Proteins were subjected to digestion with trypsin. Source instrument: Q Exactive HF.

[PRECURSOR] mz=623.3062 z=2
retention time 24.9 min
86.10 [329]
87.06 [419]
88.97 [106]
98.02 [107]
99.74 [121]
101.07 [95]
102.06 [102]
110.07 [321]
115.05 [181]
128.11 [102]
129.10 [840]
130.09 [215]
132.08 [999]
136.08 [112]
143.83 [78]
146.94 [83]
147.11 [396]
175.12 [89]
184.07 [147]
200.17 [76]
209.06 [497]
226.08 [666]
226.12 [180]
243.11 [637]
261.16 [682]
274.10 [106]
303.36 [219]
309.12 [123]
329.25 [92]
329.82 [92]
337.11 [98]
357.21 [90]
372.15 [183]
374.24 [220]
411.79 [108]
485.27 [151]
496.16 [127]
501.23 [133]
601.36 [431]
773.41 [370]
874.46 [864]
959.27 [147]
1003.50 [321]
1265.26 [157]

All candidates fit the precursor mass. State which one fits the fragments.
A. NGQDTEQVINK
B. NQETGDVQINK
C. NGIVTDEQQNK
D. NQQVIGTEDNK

(B)
Match counts for b and y ions: 4 for A, 9 for B, 3 for C and 4 for D.

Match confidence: 99%
Annotation: 86.10 immonium L/I; 87.06 a1; 101.07 immonium Q; 102.06 immonium E; 129.10 y1-H2O; 130.09 y1-NH3; 147.11 y1; 226.08 b2-NH3; 243.11 b2; 261.16 y2; 274.10 int TGD; 357.21 y3-NH3; 372.15 b3; 374.24 y3; 485.27 y4-NH3; 601.36 y5; 773.41 y7; 874.46 y8; 1003.50 y9